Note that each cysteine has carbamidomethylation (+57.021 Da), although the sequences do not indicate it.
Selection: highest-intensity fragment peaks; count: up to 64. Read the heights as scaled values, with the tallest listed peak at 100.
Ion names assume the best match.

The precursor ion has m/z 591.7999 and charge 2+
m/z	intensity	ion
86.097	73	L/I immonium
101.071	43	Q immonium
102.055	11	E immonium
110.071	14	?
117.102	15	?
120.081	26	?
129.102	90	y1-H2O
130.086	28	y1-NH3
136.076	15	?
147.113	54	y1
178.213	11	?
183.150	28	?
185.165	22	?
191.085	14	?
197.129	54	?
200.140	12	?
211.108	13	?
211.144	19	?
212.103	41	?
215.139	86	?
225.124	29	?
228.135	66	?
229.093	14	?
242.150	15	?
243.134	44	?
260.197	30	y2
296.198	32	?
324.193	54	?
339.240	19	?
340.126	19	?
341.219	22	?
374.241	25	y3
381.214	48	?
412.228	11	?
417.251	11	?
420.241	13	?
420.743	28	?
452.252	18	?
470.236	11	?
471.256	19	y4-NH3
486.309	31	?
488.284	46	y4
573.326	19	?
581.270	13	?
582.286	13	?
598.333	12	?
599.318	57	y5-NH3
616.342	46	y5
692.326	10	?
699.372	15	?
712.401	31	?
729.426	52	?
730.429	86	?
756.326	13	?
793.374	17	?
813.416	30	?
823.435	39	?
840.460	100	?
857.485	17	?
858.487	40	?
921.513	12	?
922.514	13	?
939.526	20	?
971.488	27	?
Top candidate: KKT[Phospho]EQNNLK, 99%
Mods: phosphorylation on T3; Elemental formula: C46H84N15O19P; Monoisotopic mass: 1181.5806 Da; Bond coverage: 5 of 8; Precursor neutral mass: 1181.585 Da; Order not shown by the fragments: K1-E4

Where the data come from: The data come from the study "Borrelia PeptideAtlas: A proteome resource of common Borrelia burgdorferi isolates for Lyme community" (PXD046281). In terms of species, the sample is from Borreliella burgdorferi. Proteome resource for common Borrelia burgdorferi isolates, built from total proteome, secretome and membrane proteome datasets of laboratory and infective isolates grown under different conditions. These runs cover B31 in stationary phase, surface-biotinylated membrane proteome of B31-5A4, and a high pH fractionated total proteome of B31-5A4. Sample conditions: run type: fraction series; strain: B31-5A4; extract: total proteome, high pH reversed-phase fractionation; fraction: fraction 2.